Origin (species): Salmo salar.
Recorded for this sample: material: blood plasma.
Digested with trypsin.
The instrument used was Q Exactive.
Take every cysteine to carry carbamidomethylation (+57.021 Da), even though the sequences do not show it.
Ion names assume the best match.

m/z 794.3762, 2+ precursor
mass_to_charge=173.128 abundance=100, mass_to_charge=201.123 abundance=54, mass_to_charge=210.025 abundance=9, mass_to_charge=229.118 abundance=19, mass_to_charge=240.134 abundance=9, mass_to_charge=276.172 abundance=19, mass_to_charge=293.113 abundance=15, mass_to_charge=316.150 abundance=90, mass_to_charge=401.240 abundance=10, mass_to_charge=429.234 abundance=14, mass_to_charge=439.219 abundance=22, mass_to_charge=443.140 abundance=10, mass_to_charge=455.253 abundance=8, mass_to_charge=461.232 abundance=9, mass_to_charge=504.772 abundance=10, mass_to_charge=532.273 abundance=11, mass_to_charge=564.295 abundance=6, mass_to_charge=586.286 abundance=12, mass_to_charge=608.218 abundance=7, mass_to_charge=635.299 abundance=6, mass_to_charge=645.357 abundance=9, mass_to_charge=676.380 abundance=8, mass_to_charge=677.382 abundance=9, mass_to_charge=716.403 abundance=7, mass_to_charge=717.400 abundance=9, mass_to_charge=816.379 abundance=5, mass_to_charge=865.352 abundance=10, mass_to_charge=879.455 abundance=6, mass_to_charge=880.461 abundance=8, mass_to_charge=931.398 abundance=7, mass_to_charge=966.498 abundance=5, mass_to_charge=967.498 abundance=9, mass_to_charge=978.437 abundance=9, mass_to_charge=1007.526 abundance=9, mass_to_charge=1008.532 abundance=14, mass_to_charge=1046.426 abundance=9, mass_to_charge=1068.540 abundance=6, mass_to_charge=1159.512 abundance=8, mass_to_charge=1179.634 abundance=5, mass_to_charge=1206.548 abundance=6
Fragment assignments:
m/z 439.219: y3
m/z 586.286: y4
m/z 816.379: y6
m/z 931.398: y7
m/z 1046.426: y8
m/z 1159.512: y9
m/z 201.123: b2
m/z 316.150: b3
m/z 429.234: b4
m/z 293.113: y2-H2O
m/z 173.128: a2
m/z 401.240: a4
m/z 229.118: ID internal
m/z 276.172: FK internal
Interpretation: SIDLLDDTEFKEY (very strong)
PTMs: none; Elemental formula: C71H106N14O27; Calculated monoisotopic mass: 1586.7352 Da; Mass error: +1.7 ppm; Intensity explained: 64%; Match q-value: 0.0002; Protein's organism: Salmo salar; Measured neutral mass: 1586.738 Da; Cleavage: one end was not made by the enzyme